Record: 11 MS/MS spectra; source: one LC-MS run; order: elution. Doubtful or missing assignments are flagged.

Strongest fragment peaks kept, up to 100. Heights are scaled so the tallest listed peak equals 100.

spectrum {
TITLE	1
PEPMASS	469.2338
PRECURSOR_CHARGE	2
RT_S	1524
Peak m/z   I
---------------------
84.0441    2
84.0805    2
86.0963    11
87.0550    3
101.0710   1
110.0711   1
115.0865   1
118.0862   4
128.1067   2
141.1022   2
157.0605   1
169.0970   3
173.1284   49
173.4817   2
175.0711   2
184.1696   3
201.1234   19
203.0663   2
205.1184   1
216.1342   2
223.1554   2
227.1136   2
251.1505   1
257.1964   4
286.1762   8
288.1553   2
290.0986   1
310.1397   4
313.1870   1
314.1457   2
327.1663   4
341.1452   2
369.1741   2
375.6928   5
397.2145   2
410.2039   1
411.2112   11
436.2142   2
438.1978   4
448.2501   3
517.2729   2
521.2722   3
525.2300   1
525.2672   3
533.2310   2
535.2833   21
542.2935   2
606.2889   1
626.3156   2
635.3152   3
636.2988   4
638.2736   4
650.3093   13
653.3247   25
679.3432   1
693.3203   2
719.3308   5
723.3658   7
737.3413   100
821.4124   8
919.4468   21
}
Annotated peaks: 737.3413: y7, 173.1284: a2, 535.2833: y5, 201.1234: b2, 650.3093: y6, 86.0963: imm. L/I, 719.3308: y7-H2O, 118.0862: y1, 448.2501: y4, 203.0663: int. SD, 369.1741: y7++, 175.0711: int. SS, 288.1553: b3, 517.2729: y5-H2O, 205.1184: y2, 157.0605: int. SS-H2O, 290.0986: int. SDS
Leading candidate: SLSDSSRSV
Posterior probability: 99%
Alternative assignments: n/a
Backbone bonds with an ion: 6 of 8
Protein: Protein FAM161A (FAM161A, Q3B820)
Neutral mass: 936.453 Da
Likely co-fragmented peptide: KSPPDQPAV (2+, m/z 469.75): 216.1342: b2, 286.1762: y3, 313.1870: b3, 525.2672: b5, 626.3156: y6, 653.3247: b6, 723.3658: y7, 821.4124: b8

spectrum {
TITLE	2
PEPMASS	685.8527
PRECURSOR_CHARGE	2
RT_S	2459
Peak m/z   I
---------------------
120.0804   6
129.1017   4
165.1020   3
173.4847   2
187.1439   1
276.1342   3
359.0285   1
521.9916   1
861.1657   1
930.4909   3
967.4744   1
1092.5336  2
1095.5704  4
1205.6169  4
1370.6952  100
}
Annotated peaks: 1370.6952: p, 120.0804: imm. F, 1095.5704: y9, 1205.6169: b10, 276.1342: b2, 1092.5336: b9, 967.4744: y8
Leading candidate: FQKNESKETLF
Posterior probability: 90%
Alternative assignments: n/a
Backbone bonds with an ion: 4 of 10
Protein: Solute carrier family 15 member 2 (SLC15A2, Q16348)
Neutral mass: 1369.691 Da

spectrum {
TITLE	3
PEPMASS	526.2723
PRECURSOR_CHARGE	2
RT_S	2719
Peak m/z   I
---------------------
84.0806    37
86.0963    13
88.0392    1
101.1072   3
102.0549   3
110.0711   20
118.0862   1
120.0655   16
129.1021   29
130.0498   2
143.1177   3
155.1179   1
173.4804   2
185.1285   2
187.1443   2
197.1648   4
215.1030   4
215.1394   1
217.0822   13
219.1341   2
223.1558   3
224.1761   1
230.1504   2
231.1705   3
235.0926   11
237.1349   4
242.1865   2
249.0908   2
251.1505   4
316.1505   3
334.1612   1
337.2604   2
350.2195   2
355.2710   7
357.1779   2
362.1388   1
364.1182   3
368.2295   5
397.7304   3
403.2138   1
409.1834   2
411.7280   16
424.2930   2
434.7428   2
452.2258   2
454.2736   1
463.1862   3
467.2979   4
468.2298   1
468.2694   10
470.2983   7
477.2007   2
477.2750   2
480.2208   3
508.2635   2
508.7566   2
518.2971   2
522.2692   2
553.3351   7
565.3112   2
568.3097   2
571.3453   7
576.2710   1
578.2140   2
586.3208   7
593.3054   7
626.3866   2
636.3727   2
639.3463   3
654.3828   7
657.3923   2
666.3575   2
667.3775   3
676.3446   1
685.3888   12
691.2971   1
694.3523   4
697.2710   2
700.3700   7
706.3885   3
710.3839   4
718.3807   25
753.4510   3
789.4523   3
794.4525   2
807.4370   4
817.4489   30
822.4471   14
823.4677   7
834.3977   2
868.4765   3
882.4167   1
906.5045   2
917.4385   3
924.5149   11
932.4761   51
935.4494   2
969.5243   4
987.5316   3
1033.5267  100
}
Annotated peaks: 932.4761: b8, 84.0806: imm. K-NH3, 817.4489: b7, 718.3807: b6, 120.0655: y1, 86.0963: imm. L/I, 217.0822: y2-H2O, 235.0926: y2, 470.2983: b4, 355.2710: b3, 654.3828: b6-CH4SO, 571.3453: b5, 700.3700: b6-H2O, 553.3351: b5-H2O, 753.4510: b7-CH4SO, 868.4765: b8-CH4SO, 789.4523: a7, 463.1862: y4-H2O, 102.0549: y1-H2O, 101.1072: a1, 316.1505: y3-H2O, 364.1182: int. DTM[Oxidation], 337.2604: b3-H2O, 242.1865: b2, 477.2007: int. LDTM[Oxidation], 697.2710: y6, 334.1612: y3, 88.0392: imm. D, 362.1388: int. M[Oxidation]VD, 224.1761: b2-H2O
Leading candidate: KLLDTM[Oxidation]VDT
Posterior probability: 99%
Alternative assignments: n/a
Backbone bonds with an ion: 7 of 8
Protein: Polyamine-modulated factor 1 (PMF1, Q6P1K2)
Neutral mass: 1050.530 Da
Likely co-fragmented peptide: KTLAGDVHIV (2+, m/z 526.81): 118.0862: y1, 230.1504: b2, 231.1705: y2, 368.2295: y3, 467.2979: y4, 586.3208: b6, 639.3463: y6, 685.3888: b7, 710.3839: y7, 822.4471: b8, 823.4677: y8, 924.5149: y9

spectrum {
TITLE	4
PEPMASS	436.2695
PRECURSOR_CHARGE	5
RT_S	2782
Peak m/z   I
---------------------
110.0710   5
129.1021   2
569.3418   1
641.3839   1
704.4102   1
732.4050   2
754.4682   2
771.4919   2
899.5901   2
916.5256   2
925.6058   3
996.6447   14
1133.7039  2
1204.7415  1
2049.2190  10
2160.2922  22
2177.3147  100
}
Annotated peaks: 2177.3147: p, 996.6447: y9, 2049.2190: y18, 110.0710: imm. H, 899.5901: y8, 771.4919: y7, 1133.7039: y10, 754.4682: y7-NH3, 1204.7415: y11, 641.3839: y6-NH3
Leading candidate: KLDRLAYIAHPKLGKRARA
Posterior probability: 90%
Alternative assignments: n/a
Backbone bonds with an ion: 6 of 18
Protein: Large ribosomal subunit protein eL29 (RPL29, P47914)
Neutral mass: 2176.311 Da

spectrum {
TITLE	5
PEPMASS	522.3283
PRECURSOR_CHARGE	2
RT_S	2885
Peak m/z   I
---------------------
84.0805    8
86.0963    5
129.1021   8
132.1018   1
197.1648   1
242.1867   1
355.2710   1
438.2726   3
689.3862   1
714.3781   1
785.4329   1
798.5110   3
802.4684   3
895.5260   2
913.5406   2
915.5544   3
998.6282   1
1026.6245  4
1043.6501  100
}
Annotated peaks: 1043.6501: p, 84.0805: imm. K-NH3, 86.0963: imm. L/I, 802.4684: y7, 915.5544: y8, 798.5110: b7, 895.5260: b8-NH3, 242.1867: b2, 355.2710: b3, 689.3862: y6, 132.1018: y1
Leading candidate: KLLKSVENL
Posterior probability: 90%
Alternative assignments: n/a
Backbone bonds with an ion: 5 of 8
Protein: DNA primase large subunit (PRIM2, P49643)
Neutral mass: 1042.642 Da

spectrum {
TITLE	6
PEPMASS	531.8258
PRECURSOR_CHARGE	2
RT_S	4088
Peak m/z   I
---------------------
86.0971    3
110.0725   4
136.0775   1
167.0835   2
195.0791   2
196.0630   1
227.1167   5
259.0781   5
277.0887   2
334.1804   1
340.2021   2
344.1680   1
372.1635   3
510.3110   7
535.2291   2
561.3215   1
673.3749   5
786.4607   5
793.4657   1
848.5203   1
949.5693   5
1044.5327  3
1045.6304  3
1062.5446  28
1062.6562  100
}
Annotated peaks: nothing assigned
Leading candidate: unassigned
Neutral mass: 1061.637 Da

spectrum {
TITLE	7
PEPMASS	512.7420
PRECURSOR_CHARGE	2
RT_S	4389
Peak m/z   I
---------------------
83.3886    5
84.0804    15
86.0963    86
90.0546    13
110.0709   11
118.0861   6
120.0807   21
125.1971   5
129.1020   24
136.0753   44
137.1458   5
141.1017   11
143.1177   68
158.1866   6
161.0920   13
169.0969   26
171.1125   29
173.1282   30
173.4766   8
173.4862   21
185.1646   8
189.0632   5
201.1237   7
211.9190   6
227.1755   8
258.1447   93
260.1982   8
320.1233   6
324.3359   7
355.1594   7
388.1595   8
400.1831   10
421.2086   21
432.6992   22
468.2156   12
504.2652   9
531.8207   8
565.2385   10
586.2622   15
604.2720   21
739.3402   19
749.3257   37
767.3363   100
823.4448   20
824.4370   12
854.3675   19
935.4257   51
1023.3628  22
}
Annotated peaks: 767.3363: b8, 258.1447: y3, 86.0963: imm. L/I, 143.1177: a2, 935.4257: b10, 136.0753: imm. Y, 749.3257: b8-H2O, 171.1125: b2, 169.0969: int. PA, 421.2086: y4, 120.0807: imm. F, 604.2720: b7, 739.3402: a8, 854.3675: y9, 586.2622: b7-H2O, 90.0546: y1, 161.0920: y2, 141.1017: int. PA-CO, 400.1831: b5, 320.1233: int. DGF
Leading candidate: GLGGDGFYPAA
Posterior probability: 99%
Alternative assignments: n/a
Backbone bonds with an ion: 6 of 10
Protein: E3 ubiquitin-protein ligase MYCBP2 (MYCBP2, O75592)
Neutral mass: 1023.469 Da

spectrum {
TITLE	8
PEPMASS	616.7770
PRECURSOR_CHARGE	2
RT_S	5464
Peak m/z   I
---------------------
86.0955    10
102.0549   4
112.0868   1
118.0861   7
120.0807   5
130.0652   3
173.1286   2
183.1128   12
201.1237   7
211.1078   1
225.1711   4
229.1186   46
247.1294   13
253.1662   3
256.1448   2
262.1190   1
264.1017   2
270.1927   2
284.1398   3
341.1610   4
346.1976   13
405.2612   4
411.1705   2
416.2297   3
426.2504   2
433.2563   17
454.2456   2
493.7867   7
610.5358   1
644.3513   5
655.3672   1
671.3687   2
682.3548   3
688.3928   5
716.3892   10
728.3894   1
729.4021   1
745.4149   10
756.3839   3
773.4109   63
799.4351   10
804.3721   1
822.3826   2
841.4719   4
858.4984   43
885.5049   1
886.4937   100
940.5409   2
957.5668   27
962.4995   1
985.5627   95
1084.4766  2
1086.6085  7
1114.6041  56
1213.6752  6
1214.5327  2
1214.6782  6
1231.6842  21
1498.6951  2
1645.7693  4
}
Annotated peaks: 120.0807: imm. F, 822.3826: b7, 264.1017: y2, 411.1705: y3, 804.3721: b7-H2O
Leading candidate: FQSMQTVFNM
Posterior probability: 60%
Alternative assignments: anything else [40%]
Neutral mass: 1231.539 Da
Likely co-fragmented peptide: RLYPWGIVEV (2+, m/z 616.35): 118.0861: y1, 247.1294: y2, 270.1927: b2, 346.1976: y3, 433.2563: b3, 716.3892: b5, 773.4109: b6, 799.4351: y7, 886.4937: b7, 962.4995: y8, 985.5627: b8, 1114.6041: b9

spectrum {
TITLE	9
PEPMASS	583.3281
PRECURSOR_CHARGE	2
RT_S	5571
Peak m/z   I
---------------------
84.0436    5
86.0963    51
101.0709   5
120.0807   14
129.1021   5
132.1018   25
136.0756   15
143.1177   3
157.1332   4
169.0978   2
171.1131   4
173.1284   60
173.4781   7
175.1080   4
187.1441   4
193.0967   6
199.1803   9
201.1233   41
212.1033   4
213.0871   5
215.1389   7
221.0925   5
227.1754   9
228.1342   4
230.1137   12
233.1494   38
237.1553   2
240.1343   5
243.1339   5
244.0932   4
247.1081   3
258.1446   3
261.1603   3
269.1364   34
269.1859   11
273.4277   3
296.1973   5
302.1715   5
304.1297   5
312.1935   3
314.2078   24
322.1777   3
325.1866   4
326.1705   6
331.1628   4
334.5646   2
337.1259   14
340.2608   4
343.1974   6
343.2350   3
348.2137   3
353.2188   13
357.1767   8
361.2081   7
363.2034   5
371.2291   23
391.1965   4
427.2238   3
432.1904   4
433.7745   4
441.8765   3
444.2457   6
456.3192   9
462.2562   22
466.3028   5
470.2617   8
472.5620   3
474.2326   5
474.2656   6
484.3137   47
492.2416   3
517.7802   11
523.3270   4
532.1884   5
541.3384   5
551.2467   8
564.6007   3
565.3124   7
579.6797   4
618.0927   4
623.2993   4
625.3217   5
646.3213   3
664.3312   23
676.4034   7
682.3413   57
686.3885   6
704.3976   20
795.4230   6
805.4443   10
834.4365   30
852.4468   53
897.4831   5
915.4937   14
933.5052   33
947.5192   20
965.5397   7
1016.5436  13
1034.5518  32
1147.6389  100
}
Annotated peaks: 173.1284: a2, 682.3413: y6, 852.4468: y8, 86.0963: imm. L/I, 484.3137: b5, 201.1233: b2, 233.1494: y2, 933.5052: b9, 1034.5518: b10, 834.4365: y8-H2O, 132.1018: y1, 314.2078: b3, 371.2291: b4, 664.3312: y6-H2O, 462.2562: y4, 704.3976: b7, 947.5192: y9-H2O, 136.0756: imm. Y, 915.4937: b9-H2O, 353.2188: b4-H2O, 1016.5436: b10-H2O, 230.1137: int. TQ, 805.4443: b8, 199.1803: int. LI-CO, 227.1754: int. LI, 456.3192: a5, 215.1389: y2-H2O, 361.2081: y3, 965.5397: y9, 676.4034: a7, 343.1974: y3-H2O, 686.3885: b7-H2O, 444.2457: y4-H2O, 795.4230: y7, 193.0967: int. GY-CO, 101.0709: imm. Q, 625.3217: y5, 84.0436: imm. Q-NH3, 296.1973: b3-H2O, 466.3028: b5-H2O, 541.3384: b6, 221.0925: int. GY, 212.1033: int. TQ-H2O, 171.1131: int. IG, 523.3270: b6-H2O, 228.1342: int. GLG, 331.1628: int. TQT, 391.1965: int. GLGY, 343.2350: a4, 143.1177: int. IG-CO
Leading candidate: SLIGLGYTQTL
Posterior probability: 99%
Alternative assignments: n/a
Backbone bonds with an ion: 9 of 10
Neutral mass: 1164.642 Da

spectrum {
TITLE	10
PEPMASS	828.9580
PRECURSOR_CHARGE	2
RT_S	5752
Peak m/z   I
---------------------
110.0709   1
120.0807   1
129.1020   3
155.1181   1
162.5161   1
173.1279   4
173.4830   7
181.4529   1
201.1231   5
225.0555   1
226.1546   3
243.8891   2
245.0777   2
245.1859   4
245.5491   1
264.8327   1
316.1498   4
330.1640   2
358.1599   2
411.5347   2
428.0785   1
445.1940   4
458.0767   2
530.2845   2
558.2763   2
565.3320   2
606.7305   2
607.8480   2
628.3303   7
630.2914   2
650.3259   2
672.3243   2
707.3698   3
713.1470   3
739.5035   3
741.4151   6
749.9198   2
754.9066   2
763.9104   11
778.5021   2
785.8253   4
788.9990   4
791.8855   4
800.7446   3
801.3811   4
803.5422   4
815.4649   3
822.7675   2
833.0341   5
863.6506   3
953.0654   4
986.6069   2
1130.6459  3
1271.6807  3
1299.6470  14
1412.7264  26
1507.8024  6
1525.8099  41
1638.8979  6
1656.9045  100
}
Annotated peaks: 1656.9045: p, 1525.8099: b14, 1412.7264: b13, 1299.6470: b12, 628.3303: int. PKSTVD, 1507.8024: b14-H2O, 201.1231: b2, 245.1859: y2, 173.1279: a2, 316.1498: b3, 445.1940: b4, 530.2845: a5, 672.3243: b6, 558.2763: b5, 650.3259: b12++, 358.1599: int. LDE
Leading candidate: SLDELNPKSTVDLLL
Posterior probability: 99%
Alternative assignments: n/a
Backbone bonds with an ion: 8 of 14
Protein: SH3 domain-binding protein 4 (SH3BP4, Q9P0V3)
Neutral mass: 1655.901 Da

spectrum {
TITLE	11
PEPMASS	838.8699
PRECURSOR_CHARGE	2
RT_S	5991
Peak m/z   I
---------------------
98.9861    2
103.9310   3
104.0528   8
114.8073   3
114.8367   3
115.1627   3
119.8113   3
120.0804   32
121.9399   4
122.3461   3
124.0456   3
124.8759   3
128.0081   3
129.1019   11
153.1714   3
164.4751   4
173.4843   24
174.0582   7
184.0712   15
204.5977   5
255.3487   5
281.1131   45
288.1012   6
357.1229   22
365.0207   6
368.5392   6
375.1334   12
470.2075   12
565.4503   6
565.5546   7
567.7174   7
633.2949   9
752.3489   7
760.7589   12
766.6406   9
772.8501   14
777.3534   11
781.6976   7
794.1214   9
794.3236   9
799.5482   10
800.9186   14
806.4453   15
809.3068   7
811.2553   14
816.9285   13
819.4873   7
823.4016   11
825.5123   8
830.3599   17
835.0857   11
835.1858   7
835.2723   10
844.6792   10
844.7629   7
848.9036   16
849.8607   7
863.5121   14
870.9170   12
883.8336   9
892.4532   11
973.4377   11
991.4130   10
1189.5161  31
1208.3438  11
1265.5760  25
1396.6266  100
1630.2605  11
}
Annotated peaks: 1396.6266: b12, 281.1131: y2, 120.0804: imm. F, 1189.5161: y10, 1265.5760: b11, 357.1229: b3-H2O, 830.3599: p-NH3++, 470.2075: b4-H2O, 375.1334: b3, 973.4377: y8, 633.2949: b11++, 104.0528: imm. M, 752.3489: y13++, 174.0582: b1, 288.1012: b2
Leading candidate: [Acetyl]-MNSLSEANTKFMFD
Posterior probability: 99%
Alternative assignments: n/a
Backbone bonds with an ion: 7 of 13
Neutral mass: 1675.725 Da

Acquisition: The sample analysed here came from Homo sapiens. Conditions of this sample: run type: fraction series; strain: SK-N-MC expressing HLA-A*02:01; material: cells; health: Ewing sarcoma; treatment: untreated; extract: HLA class I peptides (bb7.2 immunoprecipitation); fraction: 9. The samples were not digested with a protease. Measured on Orbitrap Fusion.